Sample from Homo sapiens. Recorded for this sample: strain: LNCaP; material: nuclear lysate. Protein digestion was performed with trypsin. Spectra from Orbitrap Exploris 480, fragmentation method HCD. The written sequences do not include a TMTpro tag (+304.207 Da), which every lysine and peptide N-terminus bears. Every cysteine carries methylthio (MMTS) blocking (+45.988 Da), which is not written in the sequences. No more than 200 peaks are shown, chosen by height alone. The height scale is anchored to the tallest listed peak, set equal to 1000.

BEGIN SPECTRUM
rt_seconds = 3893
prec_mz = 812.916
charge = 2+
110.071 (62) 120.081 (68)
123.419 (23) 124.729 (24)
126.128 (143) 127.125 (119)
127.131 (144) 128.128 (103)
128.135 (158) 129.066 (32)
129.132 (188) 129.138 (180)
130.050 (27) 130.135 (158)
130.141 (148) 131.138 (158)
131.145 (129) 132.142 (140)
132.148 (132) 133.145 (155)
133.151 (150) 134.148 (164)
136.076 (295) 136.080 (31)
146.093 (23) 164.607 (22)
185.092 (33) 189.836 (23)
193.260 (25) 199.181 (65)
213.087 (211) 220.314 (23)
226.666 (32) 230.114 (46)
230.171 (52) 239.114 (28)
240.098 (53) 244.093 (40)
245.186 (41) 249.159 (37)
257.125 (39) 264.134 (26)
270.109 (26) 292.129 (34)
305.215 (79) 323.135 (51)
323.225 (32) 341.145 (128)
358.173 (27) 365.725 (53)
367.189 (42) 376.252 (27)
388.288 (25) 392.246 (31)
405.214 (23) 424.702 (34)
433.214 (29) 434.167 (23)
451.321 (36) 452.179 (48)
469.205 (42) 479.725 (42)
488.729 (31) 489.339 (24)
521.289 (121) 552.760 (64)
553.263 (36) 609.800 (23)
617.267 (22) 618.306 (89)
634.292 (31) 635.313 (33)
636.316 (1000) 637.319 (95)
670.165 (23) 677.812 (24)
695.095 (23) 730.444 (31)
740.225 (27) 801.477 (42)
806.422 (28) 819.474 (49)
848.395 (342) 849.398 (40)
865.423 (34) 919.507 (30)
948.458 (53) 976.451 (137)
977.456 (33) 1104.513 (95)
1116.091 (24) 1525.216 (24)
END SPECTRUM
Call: SEDPDQQYLIL (prob. 0.99)
Calculated monoisotopic mass: 1623.8317 Da; Bonds covered: 7 of 10; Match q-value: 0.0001; Species: Homo sapiens; Observed mass: 1623.817 Da; Cleavage: one end was not made by the enzyme; Order not fixed by the main ion series: P4-D5, Y8-L9
Fragment matches:
ion	m/z
y2	245.186
b1	392.246
b2	521.289
b3	636.316
b5	848.395
b6	976.451
b7	1104.513
b3-H2O	618.306
a6	948.458
internal DP-CO	185.092
internal DP	213.087
internal DQ	244.093
internal QQ	257.125
internal QY-CO	264.134
internal QY	292.129
internal PDQ	341.145
internal QYL	405.214
internal PDQQ	469.205
imm Y	136.076
tag ion	305.215
tag reporter	126.128
tag reporter	127.125
tag reporter	127.131
tag reporter	128.128
tag reporter	128.135
tag reporter	129.132
tag reporter	129.138
tag reporter	130.135
tag reporter	130.141
tag reporter	131.138
tag reporter	131.145
tag reporter	132.142
tag reporter	132.148
tag reporter	133.145
tag reporter	133.151
tag reporter	134.148
b3 M+1	637.319
b5 M+1	849.398
b6 M+1	977.456